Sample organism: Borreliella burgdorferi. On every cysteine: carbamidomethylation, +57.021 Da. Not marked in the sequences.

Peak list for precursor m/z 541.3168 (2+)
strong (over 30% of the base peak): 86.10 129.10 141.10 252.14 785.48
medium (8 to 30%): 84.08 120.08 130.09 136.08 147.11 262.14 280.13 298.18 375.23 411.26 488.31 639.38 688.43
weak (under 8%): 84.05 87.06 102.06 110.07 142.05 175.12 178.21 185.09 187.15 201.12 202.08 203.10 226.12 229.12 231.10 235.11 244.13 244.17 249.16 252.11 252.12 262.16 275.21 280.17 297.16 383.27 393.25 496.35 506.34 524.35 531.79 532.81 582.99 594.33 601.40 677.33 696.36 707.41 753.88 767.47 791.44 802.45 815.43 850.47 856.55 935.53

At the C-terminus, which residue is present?
Lysine (K).

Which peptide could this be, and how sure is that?
KEAKHLIN[Deamidated]K
Confidence: 90%

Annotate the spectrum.
86.10,imm L/I
129.10,y1-H2O
84.08,imm K-NH3
147.11,y1
262.14,y2
488.31,y4
130.09,y1-NH3
375.23,y3
594.33,b5
110.07,imm H
102.06,imm E
707.41,b6
935.53,b8
84.05,imm E-H2O
532.81,precursor-NH3 2+
244.13,y2-H2O